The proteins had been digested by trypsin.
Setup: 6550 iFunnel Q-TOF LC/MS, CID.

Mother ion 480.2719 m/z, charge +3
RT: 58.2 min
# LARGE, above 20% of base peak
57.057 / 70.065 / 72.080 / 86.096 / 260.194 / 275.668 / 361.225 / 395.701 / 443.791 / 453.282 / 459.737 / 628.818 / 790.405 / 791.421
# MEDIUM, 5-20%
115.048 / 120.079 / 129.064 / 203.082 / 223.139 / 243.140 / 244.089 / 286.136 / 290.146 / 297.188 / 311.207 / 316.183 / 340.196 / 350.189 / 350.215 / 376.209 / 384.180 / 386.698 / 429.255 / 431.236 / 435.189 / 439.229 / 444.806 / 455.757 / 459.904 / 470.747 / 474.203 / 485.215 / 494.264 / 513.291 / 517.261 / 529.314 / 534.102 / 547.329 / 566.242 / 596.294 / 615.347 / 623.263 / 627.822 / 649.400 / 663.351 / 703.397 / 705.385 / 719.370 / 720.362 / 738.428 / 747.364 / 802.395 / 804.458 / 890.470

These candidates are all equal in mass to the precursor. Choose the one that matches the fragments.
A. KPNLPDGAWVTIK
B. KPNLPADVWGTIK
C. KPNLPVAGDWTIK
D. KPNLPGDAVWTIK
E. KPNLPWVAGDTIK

C, namely KPNLPVAGDWTIK. Per candidate, the matched b and y ions number 4 for A, 4 for B, 9 for C, 5 for D and 5 for E.

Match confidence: very strong
Ion assignments:
- y2, 260.194
- y4, 547.329
- y6, 719.370
- y7, 790.405
- y7^2, 395.701
- b3, 340.196
- b4, 453.282
- b5^2, 275.668
- b6, 649.400
- y4-H2O, 529.314
- y7-H2O^2, 386.698
- b7-NH3, 703.397
- internal AGD, 244.089
- immonium P, 70.065
- immonium V, 72.080
- immonium L/I, 86.096